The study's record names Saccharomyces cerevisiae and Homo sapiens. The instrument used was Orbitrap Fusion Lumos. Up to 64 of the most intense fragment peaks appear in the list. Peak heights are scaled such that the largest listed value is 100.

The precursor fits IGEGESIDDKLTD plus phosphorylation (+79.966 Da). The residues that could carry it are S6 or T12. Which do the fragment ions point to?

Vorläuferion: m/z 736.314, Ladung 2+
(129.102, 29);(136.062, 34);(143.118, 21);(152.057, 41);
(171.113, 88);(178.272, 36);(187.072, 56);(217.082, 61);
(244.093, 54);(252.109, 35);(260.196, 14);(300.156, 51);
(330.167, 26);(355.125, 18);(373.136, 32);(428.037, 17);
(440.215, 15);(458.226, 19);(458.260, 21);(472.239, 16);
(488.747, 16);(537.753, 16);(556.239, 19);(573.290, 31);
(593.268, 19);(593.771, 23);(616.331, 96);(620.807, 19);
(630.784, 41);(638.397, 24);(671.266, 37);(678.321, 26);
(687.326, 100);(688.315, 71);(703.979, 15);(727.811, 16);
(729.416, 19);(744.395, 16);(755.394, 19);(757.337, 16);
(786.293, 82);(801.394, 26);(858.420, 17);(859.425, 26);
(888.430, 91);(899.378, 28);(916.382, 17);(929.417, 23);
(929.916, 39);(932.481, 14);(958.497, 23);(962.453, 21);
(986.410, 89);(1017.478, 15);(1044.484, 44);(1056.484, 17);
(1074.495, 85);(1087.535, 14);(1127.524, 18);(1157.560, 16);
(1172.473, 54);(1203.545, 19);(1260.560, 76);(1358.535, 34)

Modification at T12 explains y6 at 786.293, y7 at 899.378 and b10 at 1044.484; modification at S6 does not. Site assignment: T12 (IGEGESIDDKLT[Phospho]D).

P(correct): 0.99
Peak assignments: 143.118 a2, 171.113 b2, 187.072 internal-GE, 217.082 y2-H3PO4, 244.093 internal-GEG, 300.156 b3, 330.167 y3-H3PO4, 373.136 internal-GEGE, 458.260 y4-H3PO4, 472.239 internal-IDDK, 537.753 y10-H3PO4++, 556.239 y4, 573.290 y5-H3PO4, 620.807 b12-H3PO4++, 630.784 y12-H3PO4++, 671.266 y5, 687.326 precursor-H3PO4++, 688.315 y6-H3PO4, 786.293 y6, 888.430 y8-H3PO4, 899.378 y7, 916.382 b9, 986.410 y8, 1017.478 y9-H3PO4, 1044.484 b10, 1074.495 y10-H3PO4, 1172.473 y10, 1203.545 y11-H3PO4, 1260.560 y12-H3PO4, 1358.535 y12